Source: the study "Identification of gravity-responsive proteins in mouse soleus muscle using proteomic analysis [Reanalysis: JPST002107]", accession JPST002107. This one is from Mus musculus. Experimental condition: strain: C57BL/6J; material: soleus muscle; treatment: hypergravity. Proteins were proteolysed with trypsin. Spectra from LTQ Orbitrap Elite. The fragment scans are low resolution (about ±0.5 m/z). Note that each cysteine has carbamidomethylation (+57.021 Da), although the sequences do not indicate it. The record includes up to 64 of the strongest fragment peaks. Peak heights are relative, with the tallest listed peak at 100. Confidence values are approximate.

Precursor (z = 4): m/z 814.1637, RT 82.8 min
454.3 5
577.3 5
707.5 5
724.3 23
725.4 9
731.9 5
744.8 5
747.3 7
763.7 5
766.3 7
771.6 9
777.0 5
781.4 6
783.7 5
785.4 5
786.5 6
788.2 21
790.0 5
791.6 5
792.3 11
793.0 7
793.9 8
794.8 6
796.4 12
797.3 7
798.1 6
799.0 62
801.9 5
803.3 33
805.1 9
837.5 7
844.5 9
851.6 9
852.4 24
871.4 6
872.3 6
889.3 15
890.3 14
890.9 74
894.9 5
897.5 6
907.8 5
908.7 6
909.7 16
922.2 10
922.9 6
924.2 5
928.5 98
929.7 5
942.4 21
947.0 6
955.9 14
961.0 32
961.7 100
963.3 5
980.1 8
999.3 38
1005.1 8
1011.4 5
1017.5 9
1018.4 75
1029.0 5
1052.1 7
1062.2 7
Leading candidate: none found
Neutral mass: 3252.626 Da